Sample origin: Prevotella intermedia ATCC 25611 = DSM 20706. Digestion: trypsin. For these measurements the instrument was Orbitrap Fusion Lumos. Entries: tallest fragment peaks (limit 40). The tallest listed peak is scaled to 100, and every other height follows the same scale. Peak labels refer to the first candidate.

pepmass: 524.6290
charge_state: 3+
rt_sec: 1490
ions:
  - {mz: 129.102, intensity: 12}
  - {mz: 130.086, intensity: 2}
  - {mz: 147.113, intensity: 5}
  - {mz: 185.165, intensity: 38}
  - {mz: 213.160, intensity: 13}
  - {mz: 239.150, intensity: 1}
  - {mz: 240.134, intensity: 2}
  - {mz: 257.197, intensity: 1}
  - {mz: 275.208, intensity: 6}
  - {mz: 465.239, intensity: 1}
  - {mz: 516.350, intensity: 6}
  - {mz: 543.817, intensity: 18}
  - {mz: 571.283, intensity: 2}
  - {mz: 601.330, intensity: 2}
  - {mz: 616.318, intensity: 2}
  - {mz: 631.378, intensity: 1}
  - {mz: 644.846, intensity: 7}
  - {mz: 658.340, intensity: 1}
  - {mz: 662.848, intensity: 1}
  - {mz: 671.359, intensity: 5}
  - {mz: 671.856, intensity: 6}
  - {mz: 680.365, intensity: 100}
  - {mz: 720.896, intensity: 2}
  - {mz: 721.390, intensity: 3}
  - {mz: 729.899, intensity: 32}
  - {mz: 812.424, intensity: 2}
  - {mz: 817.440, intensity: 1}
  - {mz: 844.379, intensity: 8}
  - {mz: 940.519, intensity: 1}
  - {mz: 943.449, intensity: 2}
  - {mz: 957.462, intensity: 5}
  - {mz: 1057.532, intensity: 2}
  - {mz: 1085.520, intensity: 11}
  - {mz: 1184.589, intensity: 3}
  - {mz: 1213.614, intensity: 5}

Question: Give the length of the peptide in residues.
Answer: 14 amino acid residues.

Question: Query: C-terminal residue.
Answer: It is lysine (K).

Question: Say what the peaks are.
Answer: 680.365 (y12++), 185.165 (a2), 729.899 (y13++), 543.817 (y9++), 213.160 (b2), 129.102 (y1-H2O), 644.846 (y11++), 275.208 (y2), 516.350 (y4), 671.856 (y12-NH3++), 671.359 (y12-H2O++), 147.113 (y1), 721.390 (y13-NH3++), 130.086 (y1-NH3), 601.330 (y10++), 720.896 (y13-H2O++), 257.197 (y2-H2O), 817.440 (y7), 631.378 (y5)

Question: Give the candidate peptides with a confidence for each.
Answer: IVASDLRGEDLQKK (prob. 99%)

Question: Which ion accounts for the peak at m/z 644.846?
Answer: Peak m/z 644.846 -> y11++: the last 11 residues (SDLRGEDLQKK), charge 2+.

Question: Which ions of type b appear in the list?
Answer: b2.